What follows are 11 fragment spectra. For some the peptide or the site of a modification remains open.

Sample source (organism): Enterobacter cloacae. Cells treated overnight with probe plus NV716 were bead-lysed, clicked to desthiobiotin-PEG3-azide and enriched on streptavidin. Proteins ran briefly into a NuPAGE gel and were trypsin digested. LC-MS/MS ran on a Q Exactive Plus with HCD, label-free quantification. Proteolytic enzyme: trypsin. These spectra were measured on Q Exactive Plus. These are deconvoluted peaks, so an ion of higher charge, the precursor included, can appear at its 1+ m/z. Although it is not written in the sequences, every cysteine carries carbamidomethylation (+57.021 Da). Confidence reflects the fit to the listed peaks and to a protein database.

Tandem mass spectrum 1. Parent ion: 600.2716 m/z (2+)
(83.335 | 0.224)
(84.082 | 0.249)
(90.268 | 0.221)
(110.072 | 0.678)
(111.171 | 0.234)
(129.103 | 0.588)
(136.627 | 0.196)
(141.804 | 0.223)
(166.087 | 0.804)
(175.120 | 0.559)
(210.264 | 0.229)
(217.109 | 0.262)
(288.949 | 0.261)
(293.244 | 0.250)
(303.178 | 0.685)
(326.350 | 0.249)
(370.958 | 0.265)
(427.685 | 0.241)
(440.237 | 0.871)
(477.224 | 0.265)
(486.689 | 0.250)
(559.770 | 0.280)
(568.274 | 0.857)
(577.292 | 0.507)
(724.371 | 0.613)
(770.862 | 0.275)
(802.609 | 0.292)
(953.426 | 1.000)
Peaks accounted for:
m/z 175.12: y1
m/z 303.18: y2
m/z 440.24: y3
m/z 577.29: y4
m/z 724.37: y5
m/z 953.43: y7
m/z 477.22: y7^2+
m/z 568.27: parent-CH4SO^2+
m/z 110.07: imm. H
Suggested sequence: VM[Oxidation]NDFHHQR 99%
Calculated mass: 1198.5302 Da
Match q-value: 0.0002

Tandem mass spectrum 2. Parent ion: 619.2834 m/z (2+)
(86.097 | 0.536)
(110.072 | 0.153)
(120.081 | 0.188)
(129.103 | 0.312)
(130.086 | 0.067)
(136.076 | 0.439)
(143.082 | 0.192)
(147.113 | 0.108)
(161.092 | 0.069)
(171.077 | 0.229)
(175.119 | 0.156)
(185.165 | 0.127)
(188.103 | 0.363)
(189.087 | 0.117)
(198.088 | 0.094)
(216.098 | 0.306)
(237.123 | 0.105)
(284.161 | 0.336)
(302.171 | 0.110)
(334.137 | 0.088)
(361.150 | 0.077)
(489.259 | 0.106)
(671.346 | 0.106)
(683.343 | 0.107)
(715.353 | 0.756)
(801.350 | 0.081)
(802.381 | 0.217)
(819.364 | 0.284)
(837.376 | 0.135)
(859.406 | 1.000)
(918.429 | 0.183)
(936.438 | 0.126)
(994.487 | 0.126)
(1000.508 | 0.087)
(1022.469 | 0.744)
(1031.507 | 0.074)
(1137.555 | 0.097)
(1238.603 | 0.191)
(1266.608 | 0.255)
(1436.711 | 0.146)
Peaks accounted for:
m/z 175.12: y1
m/z 489.26: y3
m/z 715.35: y5
m/z 802.38: y6
m/z 859.41: y7
m/z 1022.47: y8
m/z 216.10: b2
m/z 198.09: b2-H2O
m/z 361.15: b3-H2O
m/z 188.10: a2
m/z 136.08: imm. Y
Suggested sequence: NTYGSPEQWR 99%
Calculated mass: 1236.5523 Da
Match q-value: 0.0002

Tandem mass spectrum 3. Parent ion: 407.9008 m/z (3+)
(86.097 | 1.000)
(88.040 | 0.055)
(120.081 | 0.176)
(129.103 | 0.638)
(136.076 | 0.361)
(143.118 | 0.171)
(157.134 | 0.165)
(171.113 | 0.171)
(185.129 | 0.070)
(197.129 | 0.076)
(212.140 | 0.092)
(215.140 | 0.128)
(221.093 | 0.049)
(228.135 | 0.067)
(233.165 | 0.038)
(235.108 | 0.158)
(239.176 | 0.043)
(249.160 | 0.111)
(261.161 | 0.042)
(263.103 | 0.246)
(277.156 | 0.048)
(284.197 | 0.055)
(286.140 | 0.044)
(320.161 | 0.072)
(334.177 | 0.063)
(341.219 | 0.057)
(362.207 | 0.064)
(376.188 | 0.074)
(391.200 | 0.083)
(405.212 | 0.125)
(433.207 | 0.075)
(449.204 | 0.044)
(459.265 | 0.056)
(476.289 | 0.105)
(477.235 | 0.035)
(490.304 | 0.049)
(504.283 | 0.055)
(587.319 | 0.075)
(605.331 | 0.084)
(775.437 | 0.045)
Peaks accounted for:
m/z 490.30: y4
m/z 129.10: y1-H2O
m/z 212.14: b2-H2O
m/z 86.10: imm. L/I
m/z 120.08: imm. F
Suggested sequence: KTSAGSISFPVK 60%

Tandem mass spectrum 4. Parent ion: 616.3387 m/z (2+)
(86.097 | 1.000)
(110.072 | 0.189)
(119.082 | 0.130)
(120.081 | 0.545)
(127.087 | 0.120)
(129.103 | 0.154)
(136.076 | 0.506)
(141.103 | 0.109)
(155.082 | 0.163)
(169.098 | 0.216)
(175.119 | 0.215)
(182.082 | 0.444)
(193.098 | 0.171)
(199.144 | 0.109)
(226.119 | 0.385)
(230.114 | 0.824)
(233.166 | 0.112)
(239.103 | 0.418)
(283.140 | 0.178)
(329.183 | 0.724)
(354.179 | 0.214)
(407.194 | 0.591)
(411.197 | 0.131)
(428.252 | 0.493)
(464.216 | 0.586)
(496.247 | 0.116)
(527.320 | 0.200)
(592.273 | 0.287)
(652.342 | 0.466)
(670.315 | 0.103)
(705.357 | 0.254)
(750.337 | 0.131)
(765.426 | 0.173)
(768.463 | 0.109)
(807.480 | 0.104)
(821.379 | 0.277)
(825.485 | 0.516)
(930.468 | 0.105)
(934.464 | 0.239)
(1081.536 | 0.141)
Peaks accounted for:
m/z 592.27: y5
m/z 705.36: y6
m/z 527.32: b5
m/z 129.10: y1-H2O
m/z 86.10: imm. L/I
Suggested sequence: LQAITLGDICK 60%

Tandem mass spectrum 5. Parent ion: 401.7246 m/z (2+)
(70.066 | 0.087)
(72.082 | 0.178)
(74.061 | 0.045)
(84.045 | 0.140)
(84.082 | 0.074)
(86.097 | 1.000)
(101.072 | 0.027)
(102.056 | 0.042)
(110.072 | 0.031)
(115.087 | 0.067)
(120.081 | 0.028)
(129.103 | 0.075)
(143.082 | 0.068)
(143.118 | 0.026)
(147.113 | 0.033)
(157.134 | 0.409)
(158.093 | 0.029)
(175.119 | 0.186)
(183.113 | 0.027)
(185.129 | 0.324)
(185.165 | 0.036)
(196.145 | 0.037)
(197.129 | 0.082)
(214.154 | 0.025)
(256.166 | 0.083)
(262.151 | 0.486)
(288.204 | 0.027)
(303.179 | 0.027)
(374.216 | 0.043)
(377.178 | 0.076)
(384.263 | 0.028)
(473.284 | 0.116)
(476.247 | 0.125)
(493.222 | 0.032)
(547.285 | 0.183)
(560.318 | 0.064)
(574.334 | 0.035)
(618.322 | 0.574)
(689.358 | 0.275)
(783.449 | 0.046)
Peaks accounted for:
m/z 175.12: y1
m/z 262.15: y2
m/z 377.18: y3
m/z 476.25: y4
m/z 547.29: y5
m/z 618.32: y6
m/z 689.36: y7
m/z 185.13: b2
m/z 256.17: b3
m/z 158.09: y1-NH3
m/z 157.13: a2
m/z 115.09: internal AA-CO
m/z 143.08: internal AA
m/z 72.08: imm. V
m/z 86.10: imm. L/I
Suggested sequence: LAAAVDSR 99%
Calculated mass: 801.4345 Da
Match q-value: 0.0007
Protein match: Phospho-2-dehydro-3-deoxyheptonate aldolase (aroH, A0A7H8UHS4)
Position in protein: 340-347

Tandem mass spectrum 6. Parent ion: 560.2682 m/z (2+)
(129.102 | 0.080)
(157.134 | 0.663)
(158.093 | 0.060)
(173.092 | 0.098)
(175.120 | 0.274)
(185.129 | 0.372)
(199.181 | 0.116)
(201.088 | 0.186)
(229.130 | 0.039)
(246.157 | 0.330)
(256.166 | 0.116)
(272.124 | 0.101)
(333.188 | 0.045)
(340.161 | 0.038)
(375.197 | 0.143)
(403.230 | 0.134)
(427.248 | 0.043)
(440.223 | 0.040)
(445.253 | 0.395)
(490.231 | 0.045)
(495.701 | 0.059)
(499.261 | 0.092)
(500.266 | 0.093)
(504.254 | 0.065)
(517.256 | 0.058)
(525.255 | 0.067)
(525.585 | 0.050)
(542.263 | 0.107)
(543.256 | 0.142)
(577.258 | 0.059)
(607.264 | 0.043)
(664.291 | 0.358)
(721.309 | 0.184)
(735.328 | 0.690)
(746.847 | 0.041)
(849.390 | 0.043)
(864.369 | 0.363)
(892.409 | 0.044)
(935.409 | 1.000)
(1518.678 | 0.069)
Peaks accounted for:
m/z 175.12: y1
m/z 375.20: y3
m/z 490.23: y4
m/z 577.26: y5
m/z 664.29: y6
m/z 735.33: y7
m/z 864.37: y8
m/z 935.41: y9
m/z 185.13: b2
m/z 256.17: b3
m/z 158.09: y1-NH3
m/z 157.13: a2
m/z 173.09: internal AE-CO
m/z 201.09: internal AE
m/z 272.12: internal AEA
Suggested sequence: AIAEASSDAER 98%
Calculated mass: 1118.5204 Da
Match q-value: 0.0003

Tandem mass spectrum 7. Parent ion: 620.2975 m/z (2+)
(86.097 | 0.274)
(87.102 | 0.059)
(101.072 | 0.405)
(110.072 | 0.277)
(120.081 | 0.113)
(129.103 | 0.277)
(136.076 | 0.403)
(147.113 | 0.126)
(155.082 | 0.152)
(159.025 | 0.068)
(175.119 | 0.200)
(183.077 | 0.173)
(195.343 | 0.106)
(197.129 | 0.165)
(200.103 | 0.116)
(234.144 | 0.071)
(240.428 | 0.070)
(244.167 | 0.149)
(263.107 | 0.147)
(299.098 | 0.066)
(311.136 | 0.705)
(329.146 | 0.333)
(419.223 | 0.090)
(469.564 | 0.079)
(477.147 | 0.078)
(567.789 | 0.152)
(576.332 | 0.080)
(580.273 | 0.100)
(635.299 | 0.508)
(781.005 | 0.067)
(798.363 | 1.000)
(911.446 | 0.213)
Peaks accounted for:
m/z 147.11: y1
m/z 234.14: y2
m/z 419.22: y4
m/z 635.30: y6
m/z 798.36: y7
m/z 911.45: y8
m/z 329.15: b3
m/z 129.10: y1-H2O
m/z 183.08: b2-H2O
m/z 311.14: b3-H2O
m/z 200.10: internal AQ
m/z 86.10: imm. L/I
m/z 101.07: imm. Q
m/z 136.08: imm. Y
m/z 87.10: imm. L/I 13C
Suggested sequence: EAQIYSENASK 99%
Calculated mass: 1238.5779 Da
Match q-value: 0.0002

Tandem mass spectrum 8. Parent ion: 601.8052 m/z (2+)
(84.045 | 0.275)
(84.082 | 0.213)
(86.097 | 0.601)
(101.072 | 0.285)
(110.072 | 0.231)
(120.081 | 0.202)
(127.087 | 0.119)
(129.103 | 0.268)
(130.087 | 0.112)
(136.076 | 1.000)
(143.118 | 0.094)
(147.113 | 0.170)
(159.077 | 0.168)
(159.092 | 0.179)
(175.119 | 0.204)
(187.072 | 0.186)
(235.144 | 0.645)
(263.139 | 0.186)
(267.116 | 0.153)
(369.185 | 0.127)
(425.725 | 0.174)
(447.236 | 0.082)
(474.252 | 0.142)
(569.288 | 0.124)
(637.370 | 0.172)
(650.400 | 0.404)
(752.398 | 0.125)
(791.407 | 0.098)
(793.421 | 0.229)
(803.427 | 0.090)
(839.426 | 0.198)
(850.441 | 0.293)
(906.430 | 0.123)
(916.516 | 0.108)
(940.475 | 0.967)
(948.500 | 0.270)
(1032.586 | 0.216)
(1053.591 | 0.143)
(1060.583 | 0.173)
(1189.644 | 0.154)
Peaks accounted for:
m/z 175.12: y1
m/z 637.37: y5
m/z 752.40: y6
m/z 839.43: y7
m/z 940.48: y8
m/z 263.14: b2
m/z 235.14: a2
m/z 86.10: imm. L/I
m/z 120.08: imm. F
m/z 136.08: imm. Y
Suggested sequence: YVTSDTFTLR 99%
Calculated mass: 1201.5979 Da
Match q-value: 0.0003

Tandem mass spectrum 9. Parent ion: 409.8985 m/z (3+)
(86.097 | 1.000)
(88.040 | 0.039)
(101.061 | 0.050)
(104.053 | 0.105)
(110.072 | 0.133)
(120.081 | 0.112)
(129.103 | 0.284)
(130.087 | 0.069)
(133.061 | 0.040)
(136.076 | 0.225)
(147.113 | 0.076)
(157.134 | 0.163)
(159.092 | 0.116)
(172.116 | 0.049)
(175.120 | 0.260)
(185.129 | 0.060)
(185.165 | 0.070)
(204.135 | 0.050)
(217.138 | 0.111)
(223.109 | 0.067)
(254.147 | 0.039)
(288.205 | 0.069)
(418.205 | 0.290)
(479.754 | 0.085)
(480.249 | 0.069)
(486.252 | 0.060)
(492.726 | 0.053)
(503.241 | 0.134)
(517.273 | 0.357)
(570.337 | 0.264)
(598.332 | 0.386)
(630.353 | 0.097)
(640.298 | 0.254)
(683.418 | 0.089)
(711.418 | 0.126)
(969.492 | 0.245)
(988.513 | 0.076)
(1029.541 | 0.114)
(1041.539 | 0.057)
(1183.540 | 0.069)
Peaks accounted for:
m/z 147.11: y1
m/z 204.14: y2
m/z 517.27: y5
m/z 630.35: y6
m/z 598.33: b5
m/z 711.42: b6
m/z 129.10: y1-H2O
m/z 130.09: y1-NH3
m/z 570.34: a5
m/z 86.10: imm. L/I
m/z 159.09: imm. W
Suggested sequence: VAQWLLQNAGK 90%
Calculated mass: 1226.6772 Da
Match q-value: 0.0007

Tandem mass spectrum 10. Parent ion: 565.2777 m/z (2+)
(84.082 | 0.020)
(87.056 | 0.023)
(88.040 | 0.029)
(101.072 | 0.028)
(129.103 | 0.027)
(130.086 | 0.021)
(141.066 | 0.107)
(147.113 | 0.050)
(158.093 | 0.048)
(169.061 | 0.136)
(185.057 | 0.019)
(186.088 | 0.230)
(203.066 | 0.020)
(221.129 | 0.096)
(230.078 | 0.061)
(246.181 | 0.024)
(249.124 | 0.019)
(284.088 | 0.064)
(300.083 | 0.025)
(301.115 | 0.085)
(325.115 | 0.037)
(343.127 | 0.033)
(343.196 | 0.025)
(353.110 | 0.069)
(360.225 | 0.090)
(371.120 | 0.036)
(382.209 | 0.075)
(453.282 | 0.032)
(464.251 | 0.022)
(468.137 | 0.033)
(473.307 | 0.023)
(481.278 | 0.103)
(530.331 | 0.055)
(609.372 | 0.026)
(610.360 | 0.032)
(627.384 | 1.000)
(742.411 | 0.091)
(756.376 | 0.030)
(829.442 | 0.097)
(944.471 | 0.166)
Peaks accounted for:
m/z 147.11: y1
m/z 246.18: y2
m/z 360.23: y3
m/z 473.31: y4
m/z 530.33: y5
m/z 627.38: y6
m/z 742.41: y7
m/z 829.44: y8
m/z 944.47: y9
m/z 186.09: b2
m/z 301.12: b3
m/z 129.10: y1-H2O
m/z 130.09: y1-NH3
m/z 343.20: y3-NH3
m/z 610.36: y6-NH3
m/z 169.06: b2-NH3
m/z 284.09: b3-NH3
m/z 371.12: b4-NH3
m/z 158.09: a2
m/z 185.06: internal DS-H2O
m/z 203.07: internal DS
m/z 230.08: internal ND
m/z 382.21: internal PGLN
m/z 481.28: internal PGLNV
m/z 84.08: imm. K-NH3
m/z 87.06: imm. N
m/z 88.04: imm. D
Suggested sequence: ANDSDPGLNVK 99%
Calculated mass: 1128.5411 Da
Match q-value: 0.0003
Protein match: Phosphoribosylformylglycinamidine synthase (purL, A0A7H8UE33)
Position in protein: 1010-1020

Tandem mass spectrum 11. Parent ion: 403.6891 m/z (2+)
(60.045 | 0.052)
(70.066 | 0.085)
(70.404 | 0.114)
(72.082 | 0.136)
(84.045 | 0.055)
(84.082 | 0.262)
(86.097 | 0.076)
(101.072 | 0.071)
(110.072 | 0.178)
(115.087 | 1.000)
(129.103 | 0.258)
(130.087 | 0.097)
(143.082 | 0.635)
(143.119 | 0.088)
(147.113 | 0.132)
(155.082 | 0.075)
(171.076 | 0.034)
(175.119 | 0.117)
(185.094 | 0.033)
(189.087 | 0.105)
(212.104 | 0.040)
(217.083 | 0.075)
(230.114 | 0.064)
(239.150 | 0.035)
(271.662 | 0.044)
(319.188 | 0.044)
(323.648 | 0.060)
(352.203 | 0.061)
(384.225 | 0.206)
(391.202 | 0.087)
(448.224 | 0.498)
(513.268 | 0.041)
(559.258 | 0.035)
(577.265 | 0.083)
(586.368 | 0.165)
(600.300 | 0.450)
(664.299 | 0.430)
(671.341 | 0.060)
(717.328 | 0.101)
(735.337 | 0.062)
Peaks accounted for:
m/z 147.11: y1
m/z 391.20: y3
m/z 448.22: y4
m/z 577.27: y5
m/z 664.30: y6
m/z 735.34: y7
m/z 143.08: b2
m/z 230.11: b3
m/z 129.10: y1-H2O
m/z 130.09: y1-NH3
m/z 384.23: y4-CH4SO
m/z 513.27: y5-CH4SO
m/z 559.26: y5-H2O
m/z 600.30: y6-CH4SO
m/z 323.65: y6-H2O^2+
m/z 671.34: y7-CH4SO
m/z 717.33: y7-H2O
m/z 212.10: b3-H2O
m/z 115.09: a2
m/z 155.08: internal GP
m/z 189.09: internal SE-CO
m/z 217.08: internal SE
m/z 60.05: imm. S
m/z 70.07: imm. P
m/z 84.05: imm. E-H2O
m/z 84.08: imm. K-NH3
Suggested sequence: AASEGPM[Oxidation]K 99%
Calculated mass: 805.3640 Da
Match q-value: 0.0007
Protein match: Glyceraldehyde-3-phosphate dehydrogenase (gapA, A0AA42R2R6)
Position in protein: 262-269